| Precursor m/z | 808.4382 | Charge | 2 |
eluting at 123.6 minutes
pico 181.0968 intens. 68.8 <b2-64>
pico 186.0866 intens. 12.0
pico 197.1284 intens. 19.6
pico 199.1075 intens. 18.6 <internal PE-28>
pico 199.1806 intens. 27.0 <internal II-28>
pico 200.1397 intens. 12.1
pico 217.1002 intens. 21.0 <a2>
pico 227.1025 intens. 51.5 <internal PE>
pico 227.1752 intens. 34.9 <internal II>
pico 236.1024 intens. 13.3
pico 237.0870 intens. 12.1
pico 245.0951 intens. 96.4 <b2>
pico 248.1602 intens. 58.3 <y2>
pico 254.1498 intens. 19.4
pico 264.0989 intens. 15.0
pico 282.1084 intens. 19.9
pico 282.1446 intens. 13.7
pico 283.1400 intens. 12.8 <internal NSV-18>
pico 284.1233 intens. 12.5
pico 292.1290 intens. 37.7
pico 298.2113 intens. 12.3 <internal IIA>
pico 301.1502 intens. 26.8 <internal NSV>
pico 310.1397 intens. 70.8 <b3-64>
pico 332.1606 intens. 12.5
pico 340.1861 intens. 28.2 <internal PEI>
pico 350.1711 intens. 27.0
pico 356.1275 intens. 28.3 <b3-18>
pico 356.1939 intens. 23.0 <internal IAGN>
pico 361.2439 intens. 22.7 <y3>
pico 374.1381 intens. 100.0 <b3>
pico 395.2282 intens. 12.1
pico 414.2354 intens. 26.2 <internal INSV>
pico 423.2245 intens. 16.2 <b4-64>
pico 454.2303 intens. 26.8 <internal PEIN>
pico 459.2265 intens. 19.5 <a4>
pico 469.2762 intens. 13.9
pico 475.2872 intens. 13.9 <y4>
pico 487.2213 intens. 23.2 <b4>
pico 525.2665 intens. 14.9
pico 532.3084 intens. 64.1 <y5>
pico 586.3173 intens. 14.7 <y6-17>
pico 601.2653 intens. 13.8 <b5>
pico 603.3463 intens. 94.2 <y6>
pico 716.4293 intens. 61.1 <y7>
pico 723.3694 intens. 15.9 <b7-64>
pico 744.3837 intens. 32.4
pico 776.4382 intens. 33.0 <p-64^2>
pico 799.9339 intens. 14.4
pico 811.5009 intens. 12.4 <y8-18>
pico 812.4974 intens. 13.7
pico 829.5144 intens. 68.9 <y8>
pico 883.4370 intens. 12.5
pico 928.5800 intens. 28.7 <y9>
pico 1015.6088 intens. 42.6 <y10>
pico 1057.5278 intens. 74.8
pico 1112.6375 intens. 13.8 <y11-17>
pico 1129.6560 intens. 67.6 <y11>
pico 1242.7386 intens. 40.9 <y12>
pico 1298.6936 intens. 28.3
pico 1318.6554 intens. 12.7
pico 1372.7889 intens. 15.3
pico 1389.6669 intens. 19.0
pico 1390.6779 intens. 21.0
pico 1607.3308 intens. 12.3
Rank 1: M(+15.99)PEINSVIIAGNLTK
Match probability: 99%
Mods: oxidation on M1
Chemical formula: C70H122N18O23S
Precursor mass error: -2.0 ppm
Backbone bonds with an ion: 12 of 14
From protein: Single-stranded DNA-binding protein 2 (ssb2, Q8KAM2)
Residues: 1-15

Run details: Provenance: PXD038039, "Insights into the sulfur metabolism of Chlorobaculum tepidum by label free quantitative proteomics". The sample derives from Chlorobaculum tepidum TLS. The sample: material: whole cell lysate; time: 40 hours post incubation. The sample was digested using trypsin. Precursor fragmentation: HCD.